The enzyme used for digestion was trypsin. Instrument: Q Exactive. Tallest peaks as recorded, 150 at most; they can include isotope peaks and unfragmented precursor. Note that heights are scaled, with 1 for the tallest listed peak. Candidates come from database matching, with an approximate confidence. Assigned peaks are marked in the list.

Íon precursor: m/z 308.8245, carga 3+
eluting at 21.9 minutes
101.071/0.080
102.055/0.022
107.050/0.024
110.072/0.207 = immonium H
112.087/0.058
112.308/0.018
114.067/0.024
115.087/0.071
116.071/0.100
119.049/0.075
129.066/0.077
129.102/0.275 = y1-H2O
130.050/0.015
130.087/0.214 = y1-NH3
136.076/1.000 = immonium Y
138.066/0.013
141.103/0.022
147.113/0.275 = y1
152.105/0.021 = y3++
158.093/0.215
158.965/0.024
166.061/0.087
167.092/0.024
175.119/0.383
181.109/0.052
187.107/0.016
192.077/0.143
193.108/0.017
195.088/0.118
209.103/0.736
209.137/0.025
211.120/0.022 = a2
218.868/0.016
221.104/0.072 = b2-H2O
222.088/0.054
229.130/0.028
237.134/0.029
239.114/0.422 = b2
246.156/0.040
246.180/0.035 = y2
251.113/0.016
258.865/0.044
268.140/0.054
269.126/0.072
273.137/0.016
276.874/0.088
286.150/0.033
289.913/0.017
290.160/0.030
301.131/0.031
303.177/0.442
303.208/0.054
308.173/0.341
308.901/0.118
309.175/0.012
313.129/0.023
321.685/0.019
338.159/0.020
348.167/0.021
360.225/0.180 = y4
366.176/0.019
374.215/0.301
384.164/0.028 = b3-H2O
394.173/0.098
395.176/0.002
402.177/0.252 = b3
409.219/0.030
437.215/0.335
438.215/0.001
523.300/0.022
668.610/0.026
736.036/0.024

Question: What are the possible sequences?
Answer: {"THYYGGVK": "almost certain"}

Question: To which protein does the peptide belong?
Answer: M18 family aminopeptidase (TPE_1815, S6A8R5, Treponema pedis), residues 125 to 132.

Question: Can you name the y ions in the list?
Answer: y1, y2, y3 and y4.

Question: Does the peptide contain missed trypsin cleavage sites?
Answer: It has none.